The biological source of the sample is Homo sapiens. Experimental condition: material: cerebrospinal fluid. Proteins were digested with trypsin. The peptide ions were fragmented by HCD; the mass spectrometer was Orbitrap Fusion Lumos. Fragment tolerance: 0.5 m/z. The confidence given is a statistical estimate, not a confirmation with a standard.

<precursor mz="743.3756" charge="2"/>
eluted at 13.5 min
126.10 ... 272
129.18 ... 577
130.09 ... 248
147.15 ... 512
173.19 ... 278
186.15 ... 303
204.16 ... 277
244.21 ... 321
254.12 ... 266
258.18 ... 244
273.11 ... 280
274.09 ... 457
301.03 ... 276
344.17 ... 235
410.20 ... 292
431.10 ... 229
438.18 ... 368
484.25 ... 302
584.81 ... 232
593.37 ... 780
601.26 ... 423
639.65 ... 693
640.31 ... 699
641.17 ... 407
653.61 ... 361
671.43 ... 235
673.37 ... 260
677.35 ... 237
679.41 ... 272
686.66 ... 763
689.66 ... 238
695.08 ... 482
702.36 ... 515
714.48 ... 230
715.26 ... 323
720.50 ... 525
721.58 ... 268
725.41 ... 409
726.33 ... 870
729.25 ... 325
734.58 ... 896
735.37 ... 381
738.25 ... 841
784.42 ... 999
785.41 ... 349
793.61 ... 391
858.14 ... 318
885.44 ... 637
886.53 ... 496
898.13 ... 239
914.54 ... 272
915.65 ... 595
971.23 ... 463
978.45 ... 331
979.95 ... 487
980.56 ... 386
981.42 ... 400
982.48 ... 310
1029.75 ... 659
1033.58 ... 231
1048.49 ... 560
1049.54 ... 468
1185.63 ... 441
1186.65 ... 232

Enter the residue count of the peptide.
14 residues long.

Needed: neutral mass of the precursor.
The calculation (m/z − 1.00728) × 2 returns 1484.737 Da.

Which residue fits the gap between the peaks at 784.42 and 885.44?
Between the peaks lies a gap of 101.02, matching threonine (T), for which the residue mass is 101.05.

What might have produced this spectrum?
GSGVHYTPQQNGLK
Reliability: almost certain, 98%
Other candidates: none

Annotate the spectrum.
y7 at 784.42 | precursor-H2O++ at 734.58 | y10++ at 593.37 | y8 at 885.44 | y9 at 1048.49 | b7 at 702.36 | y1 at 147.15 | y9 iso1 at 1049.54 | y10 at 1185.63 | b6 at 601.26 | b5 at 438.18 | y7 iso1 at 785.41 | a5 at 410.20 | a4 at 273.11 | b4 at 301.03 | y12++ at 671.43 | y10 iso1 at 1186.65

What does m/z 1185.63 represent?
The peak at m/z 1185.63 comes from y10, that is, the last 10 residues (HYTPQQNGLK), charge 1+.

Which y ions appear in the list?
y1, y7, y8, y9, y10 and y12.

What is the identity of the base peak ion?
m/z 784.42 represents y7, namely the last 7 residues (PQQNGLK), charge 1+.

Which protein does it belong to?
Ephrin type-A receptor 4 (EPHA4, P54764), residues 381 to 394.